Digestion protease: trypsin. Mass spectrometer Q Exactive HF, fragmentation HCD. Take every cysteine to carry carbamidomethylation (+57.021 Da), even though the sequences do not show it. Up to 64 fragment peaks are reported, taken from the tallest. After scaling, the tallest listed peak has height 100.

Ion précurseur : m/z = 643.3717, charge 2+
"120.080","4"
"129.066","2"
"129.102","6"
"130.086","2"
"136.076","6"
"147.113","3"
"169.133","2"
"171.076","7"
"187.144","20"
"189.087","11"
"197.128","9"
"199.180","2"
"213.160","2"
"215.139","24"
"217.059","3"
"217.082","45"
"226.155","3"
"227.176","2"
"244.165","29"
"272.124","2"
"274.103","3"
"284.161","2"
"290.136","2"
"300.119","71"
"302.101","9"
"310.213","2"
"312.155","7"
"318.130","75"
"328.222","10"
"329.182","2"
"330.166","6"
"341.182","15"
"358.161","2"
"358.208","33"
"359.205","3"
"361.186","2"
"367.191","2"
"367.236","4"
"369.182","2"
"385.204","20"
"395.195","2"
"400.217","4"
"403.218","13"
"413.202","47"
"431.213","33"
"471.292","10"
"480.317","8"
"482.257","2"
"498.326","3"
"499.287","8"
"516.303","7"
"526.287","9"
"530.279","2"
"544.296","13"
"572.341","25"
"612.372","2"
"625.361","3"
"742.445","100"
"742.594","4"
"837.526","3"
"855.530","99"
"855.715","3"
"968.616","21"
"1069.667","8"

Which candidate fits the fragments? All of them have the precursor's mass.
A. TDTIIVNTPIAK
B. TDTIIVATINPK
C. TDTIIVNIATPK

Answer: B

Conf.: 0.99
Fragment ions: 147.11 (y1) | 244.17 (y2) | 358.21 (y3) | 471.29 (y4) | 572.34 (y5) | 742.45 (y7) | 855.53 (y8) | 968.62 (y9) | 1069.67 (y10) | 217.08 (b2) | 318.13 (b3) | 431.21 (b4) | 544.30 (b5) | 129.10 (y1-H2O) | 130.09 (y1-NH3) | 226.16 (y2-H2O) | 341.18 (y3-NH3) | 837.53 (y8-H2O) | 300.12 (b3-H2O) | 413.20 (b4-H2O) | 526.29 (b5-H2O) | 625.36 (b6-H2O) | 189.09 (a2) | 290.14 (a3) | 403.22 (a4) | 516.30 (a5) | 187.14 (int TI-CO) | 197.13 (int TI-H2O) | 199.18 (int II-CO) | 213.16 (int IV) | 215.14 (int TI) | 227.18 (int II) | 310.21 (int TII-H2O) | 312.16 (int DTI-H2O) | 328.22 (int TII) | 329.18 (int TIN) | 330.17 (int DTI) | 400.22 (int ATIN)